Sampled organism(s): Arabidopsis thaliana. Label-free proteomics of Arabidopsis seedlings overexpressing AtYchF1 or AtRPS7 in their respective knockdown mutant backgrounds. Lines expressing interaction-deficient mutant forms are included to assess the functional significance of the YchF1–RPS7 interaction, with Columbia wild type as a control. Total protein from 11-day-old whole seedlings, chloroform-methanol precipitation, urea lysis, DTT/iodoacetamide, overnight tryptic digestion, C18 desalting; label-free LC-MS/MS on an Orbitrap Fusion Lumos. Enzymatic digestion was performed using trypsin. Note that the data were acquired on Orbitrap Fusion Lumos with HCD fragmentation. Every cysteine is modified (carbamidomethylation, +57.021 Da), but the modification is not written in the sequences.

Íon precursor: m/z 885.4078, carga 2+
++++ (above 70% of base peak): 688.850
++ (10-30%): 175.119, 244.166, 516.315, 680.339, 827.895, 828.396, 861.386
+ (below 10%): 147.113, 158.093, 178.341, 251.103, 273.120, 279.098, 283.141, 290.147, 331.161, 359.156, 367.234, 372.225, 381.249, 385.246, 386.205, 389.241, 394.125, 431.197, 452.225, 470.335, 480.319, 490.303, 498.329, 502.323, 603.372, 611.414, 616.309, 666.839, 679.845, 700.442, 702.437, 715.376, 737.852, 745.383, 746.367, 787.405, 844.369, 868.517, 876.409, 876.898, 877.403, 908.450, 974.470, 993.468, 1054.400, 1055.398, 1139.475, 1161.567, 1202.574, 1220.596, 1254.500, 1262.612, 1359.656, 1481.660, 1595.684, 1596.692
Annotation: y1 +R (175.119) | y2 +D (290.147) | y4 +LL (516.315) | y6 +ND (745.383) | y7 +Y (908.450) | y11++ (688.850) | y12++ +D (746.367) | y13++ +Y (827.895) | b2 +DY (279.098) | b3 +D (394.125) | b9 (1139.475) | b10 +D (1254.500) | b13 +LLD (1595.684) | y1-NH3 (158.093) | y2-NH3 (273.120) | y3-NH3 (386.205) | y9-NH3 (1161.567) | y10-NH3 (1262.612) | y11-NH3 (1359.656) | y11-H2O++ (679.845) | y11-NH3++ (680.339) | y12-NH3++ (737.852) | a2 (251.103) | precursor-H2O++ (876.409) | precursor-NH3++ (876.898) | y13++ isotope (828.396) | precursor-NH3++ isotope (877.403) | b13 isotope (1596.692)
Candidate: DYDPTNRYNDLLDR
Confidence in the match: 0.99
PTMs: none; Molecular formula: C75H112N22O28; Mass error: -0.3 ppm; Explained intensity: 66%; Backbone bonds with an ion: 9 of 13; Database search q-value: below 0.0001